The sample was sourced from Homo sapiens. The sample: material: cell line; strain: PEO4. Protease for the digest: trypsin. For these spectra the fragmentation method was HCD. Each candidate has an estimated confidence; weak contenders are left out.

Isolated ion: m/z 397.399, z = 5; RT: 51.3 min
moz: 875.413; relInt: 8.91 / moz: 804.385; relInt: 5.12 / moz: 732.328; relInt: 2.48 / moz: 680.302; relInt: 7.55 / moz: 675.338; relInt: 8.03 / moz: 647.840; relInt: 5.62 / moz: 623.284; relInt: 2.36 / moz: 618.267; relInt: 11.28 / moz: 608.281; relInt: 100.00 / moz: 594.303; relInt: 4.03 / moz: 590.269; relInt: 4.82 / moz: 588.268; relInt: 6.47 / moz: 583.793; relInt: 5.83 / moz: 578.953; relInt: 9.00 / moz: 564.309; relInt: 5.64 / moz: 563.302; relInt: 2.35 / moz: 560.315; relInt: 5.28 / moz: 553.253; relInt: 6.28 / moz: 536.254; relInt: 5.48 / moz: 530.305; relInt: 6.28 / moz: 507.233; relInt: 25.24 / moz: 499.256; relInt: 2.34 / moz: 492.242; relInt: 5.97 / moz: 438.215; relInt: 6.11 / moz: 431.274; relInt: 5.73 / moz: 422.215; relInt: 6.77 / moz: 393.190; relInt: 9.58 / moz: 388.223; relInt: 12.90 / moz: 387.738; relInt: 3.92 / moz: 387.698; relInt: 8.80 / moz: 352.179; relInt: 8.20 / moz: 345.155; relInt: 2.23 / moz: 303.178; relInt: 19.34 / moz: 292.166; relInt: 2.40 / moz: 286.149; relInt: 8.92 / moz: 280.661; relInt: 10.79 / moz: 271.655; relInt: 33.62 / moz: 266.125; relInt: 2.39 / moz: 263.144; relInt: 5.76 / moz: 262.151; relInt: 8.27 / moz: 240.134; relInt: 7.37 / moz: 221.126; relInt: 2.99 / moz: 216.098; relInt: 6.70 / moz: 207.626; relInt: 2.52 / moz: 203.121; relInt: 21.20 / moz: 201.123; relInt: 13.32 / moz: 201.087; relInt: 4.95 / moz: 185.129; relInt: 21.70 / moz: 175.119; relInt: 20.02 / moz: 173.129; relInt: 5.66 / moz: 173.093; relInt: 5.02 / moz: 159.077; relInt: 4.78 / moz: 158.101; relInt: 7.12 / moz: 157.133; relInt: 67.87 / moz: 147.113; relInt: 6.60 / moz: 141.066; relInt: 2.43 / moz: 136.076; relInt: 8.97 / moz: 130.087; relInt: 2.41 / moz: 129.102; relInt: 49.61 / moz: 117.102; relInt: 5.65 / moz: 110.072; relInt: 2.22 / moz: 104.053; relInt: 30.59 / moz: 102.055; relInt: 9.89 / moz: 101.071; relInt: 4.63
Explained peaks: y1 (175.119), y2 (303.178), y3 (431.274), y4 (560.315), y4(2+) (280.661), y5 (675.338), y6 (804.385), y7 (875.413), y7(2+) (438.215), y9(2+) (583.793), y10(2+) (647.840), y2-17 (286.149), y3-17(2+) (207.626), y4-18(2+) (271.655), a2 (203.121), int AEKY (492.242), Q immonium (101.071), E immonium (102.055), M immonium (104.053), Y immonium (136.076)
Peptide: MVQEAEKYKAEDEKQR selected as M+1
Estimated confidence: fairly confident
Mods: none
Elemental formula: C83H136N24O30S
Explained intensity: 32%
Bond coverage: 9 of 15
Protein match: Heat shock cognate 71 kDa protein (HSPA8, P11142)
Location: 518-533
Measured neutral mass: 1981.959 Da (M+1 peak)